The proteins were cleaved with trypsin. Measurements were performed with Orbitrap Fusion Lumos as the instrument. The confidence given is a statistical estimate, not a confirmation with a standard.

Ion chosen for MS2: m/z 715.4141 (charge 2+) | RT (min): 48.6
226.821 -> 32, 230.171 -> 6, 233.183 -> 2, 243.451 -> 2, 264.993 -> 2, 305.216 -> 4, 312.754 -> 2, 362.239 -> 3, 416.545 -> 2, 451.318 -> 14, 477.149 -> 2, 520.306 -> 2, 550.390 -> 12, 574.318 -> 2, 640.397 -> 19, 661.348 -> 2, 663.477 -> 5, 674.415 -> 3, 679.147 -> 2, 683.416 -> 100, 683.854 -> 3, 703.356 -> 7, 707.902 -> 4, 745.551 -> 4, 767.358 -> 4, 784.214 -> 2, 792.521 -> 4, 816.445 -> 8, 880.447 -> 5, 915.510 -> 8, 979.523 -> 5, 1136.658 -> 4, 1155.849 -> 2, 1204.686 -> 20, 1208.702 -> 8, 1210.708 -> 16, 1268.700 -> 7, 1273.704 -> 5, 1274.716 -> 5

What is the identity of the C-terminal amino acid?
K, lysine.

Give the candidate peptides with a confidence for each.
#1 [+304.2071]-GM[+15.9949]EEIVK[+304.2071], 0.99

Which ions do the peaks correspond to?
cleaved tag at 305.216; b1 at 362.239; y1 at 451.318; y2 at 550.390; b3-CH4SO at 574.318; y3 at 663.477; precursor-CH4SO++ at 683.416; b4 at 767.358; y4 at 792.521; b5-CH4SO at 816.445; b5 at 880.447; b6 at 979.523

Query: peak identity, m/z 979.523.
That's b6 at m/z 979.523, in other words the first 6 residues (GMEEIV), charge 1+.

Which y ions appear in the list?
y1, y2, y3 and y4.

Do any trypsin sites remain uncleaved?
No missed cleavages.